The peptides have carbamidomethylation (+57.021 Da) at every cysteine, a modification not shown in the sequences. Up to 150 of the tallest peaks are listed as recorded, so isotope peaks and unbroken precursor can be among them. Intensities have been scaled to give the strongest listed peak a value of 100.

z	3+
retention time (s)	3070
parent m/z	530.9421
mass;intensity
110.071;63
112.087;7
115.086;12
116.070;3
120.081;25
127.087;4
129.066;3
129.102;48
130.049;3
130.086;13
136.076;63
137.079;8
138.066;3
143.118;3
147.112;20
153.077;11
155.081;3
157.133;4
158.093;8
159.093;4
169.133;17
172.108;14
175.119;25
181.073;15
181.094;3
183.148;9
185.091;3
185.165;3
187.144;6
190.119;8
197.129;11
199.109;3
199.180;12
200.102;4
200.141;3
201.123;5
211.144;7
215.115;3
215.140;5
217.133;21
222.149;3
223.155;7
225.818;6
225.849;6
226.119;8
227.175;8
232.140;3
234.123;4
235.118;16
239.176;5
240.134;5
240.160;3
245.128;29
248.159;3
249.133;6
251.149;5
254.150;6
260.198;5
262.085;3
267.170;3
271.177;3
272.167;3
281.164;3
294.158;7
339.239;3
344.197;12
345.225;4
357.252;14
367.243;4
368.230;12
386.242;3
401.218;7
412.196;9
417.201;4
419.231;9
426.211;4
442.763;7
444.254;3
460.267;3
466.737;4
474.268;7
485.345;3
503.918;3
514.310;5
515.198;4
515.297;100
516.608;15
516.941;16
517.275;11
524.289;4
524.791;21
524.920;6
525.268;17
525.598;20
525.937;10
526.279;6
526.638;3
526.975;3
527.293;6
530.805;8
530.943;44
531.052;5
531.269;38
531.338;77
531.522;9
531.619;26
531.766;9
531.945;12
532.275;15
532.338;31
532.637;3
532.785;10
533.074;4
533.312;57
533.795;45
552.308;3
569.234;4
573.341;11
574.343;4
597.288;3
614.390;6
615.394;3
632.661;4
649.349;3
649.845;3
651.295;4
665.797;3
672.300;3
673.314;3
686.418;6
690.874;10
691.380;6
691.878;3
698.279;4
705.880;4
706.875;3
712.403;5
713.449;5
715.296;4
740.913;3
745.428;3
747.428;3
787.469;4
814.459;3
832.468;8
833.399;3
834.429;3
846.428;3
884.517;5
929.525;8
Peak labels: y1 at 147.112 | y2 at 260.198 | y3 at 357.252 | y4 at 485.345 | y5 at 614.390 | y6 at 713.449 | y10²⁺ at 649.349 | y11²⁺ at 705.880 | b1 at 181.073 | b2 at 294.158 | y1-H2O at 129.102 | y1-NH3 at 130.086 | y3-H2O at 339.239 | a1 at 153.077 | parent-NH3³⁺ at 525.268 | parent³⁺ at 530.943 | Imm-H at 110.071 | Imm-Y at 136.076 | Imm-Y isotope at 137.079 | parent-NH3³⁺ isotope at 525.598 | parent-NH3³⁺ 2nd isotope at 525.937 | y5 isotope at 615.394 | y10²⁺ isotope at 649.845
Call: [Carbamyl]-HLYEEYVEKPLK - 0.70
Neutral mass: 1589.804 Da

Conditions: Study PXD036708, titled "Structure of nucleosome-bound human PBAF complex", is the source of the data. Sampled organism(s): Homo sapiens. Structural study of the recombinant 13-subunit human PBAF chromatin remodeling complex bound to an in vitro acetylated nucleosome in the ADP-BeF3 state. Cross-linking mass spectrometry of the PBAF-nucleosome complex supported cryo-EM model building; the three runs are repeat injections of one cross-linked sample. The sample: strain: Expi293F; material: purified recombinant PBAF complex bound to acetylated nucleosome; treatment: DSS cross-linking with ADP-BeF3. Protein digestion was performed with trypsin. Fragmentation by HCD; spectra measured on Q Exactive.